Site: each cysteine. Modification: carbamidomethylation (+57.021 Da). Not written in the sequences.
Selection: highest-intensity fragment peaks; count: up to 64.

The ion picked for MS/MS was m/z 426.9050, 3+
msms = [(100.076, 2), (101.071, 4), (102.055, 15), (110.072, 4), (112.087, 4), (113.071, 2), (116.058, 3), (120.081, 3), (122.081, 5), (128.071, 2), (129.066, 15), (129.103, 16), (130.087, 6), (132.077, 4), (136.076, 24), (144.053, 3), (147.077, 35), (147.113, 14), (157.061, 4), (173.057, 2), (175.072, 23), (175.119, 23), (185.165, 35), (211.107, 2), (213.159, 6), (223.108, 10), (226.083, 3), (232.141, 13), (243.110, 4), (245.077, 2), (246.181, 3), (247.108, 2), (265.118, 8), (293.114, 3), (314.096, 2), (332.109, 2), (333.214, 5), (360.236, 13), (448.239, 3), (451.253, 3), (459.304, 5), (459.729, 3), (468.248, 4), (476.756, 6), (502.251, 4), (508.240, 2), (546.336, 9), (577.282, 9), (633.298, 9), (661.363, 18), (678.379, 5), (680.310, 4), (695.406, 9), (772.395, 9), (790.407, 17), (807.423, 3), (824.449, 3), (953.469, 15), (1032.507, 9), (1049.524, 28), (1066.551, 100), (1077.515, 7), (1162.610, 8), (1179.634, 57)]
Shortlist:
  VLNQENIHRR (almost certain)
Modified residues: none; Calculated monoisotopic mass: 1277.6953 Da; Share of listed intensity explained: 47%; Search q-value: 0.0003; From protein: Clathrin heavy chain (CHC1, P22137); Precursor neutral mass: 1277.693 Da; Residues whose order the peaks leave open: N6-R9
Fragment matches:
y8+ 1066.551
y9+ 1179.634
a2+ 185.165
y8-NH3+ 1049.524
y1+ 175.119
imm(E) 102.055
y5+ 695.406
y9-NH3+ 1162.610
b2+ 213.159
y7++ 476.756
y5-NH3+ 678.379
internal NQ 243.110
imm(H) 110.072
imm(R-NH3) 112.087
y7-NH3++ 468.248
imm(Q) 101.071
y3-NH3+ 451.253
y6+ 824.449
y6-NH3+ 807.423

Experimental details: The study's record names Chlamydomonas reinhardtii and Saccharomyces cerevisiae. Yeast grown in full glucose medium, glass-bead lysis, GFP-Trap pull-down, on-bead trypsin digest, C18 stage tips; 30 cm C18 column, 90 min gradient, Q Exactive HF, data-dependent top15 HCD. Experimental condition: material: cell lysate; medium: full medium with 2% glucose; extract: GFP-Trap co-immunoprecipitation, on-bead tryptic digest. Proteolysis: trypsin. Instrument: Q Exactive HF. The software merged each recognised isotope cluster into one peak at charge 1.